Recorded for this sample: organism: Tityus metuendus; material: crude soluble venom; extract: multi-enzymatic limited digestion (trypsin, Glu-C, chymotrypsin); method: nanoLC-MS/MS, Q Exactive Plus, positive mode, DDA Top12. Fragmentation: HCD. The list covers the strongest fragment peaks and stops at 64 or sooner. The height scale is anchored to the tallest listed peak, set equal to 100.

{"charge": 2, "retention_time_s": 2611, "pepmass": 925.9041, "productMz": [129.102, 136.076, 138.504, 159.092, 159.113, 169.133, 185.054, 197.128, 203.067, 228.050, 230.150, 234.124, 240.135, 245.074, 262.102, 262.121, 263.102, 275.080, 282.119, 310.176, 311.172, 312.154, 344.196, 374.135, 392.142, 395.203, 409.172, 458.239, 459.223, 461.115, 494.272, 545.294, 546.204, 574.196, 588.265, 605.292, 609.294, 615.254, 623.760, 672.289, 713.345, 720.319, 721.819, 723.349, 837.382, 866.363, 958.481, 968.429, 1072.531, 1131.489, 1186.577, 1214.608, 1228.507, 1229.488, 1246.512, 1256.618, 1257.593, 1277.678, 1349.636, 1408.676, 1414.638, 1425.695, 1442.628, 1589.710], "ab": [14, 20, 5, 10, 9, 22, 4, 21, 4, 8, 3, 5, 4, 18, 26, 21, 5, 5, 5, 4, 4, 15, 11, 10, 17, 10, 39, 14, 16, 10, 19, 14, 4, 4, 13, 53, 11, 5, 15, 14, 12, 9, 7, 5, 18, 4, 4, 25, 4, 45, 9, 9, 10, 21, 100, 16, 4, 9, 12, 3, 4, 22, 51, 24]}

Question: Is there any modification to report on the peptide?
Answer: No, there is none to report.

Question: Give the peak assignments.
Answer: 262.102 [y2+ +NE], 409.172 [y3+ +F], 605.292 [y5+ +PV], 720.319 [y6+ +D], 282.119 [b3+ +SHG], 395.203 [b4+ +I], 494.272 [b5+ +V], 609.294 [b6+ +D], 723.349 [b7+ +N], 837.382 [b8+ +N], 968.429 [b9+ +M], 1131.489 [b10+ +Y], 1246.512 [b11+ +D], 623.760 [b11++], 672.289 [b12++ +P], 1442.628 [b13+ +V], 721.819 [b13++], 1589.710 [b14+ +F], 245.074 [y2-NH3+], 392.142 [y3-NH3+], 588.265 [y5-NH3+], 866.363 [y7-NH3+], 1228.507 [b11-H2O+], 1229.488 [b11-NH3+], 615.254 [b11-NH3++], 1414.638 [a13+], 169.133 [PV-CO internal], 197.128 [PV internal], 234.124 [FN-CO internal], 262.121 [FN internal], 312.154 [DPV internal], 344.196 [PVF internal], 458.239 [PVFN internal], 459.223 [DPVF internal], 136.076 [immonium Y]

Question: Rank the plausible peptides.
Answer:
1) SHGIVDNNMYDPVFNE | 99%

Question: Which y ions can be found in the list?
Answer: y2, y3, y5 and y6.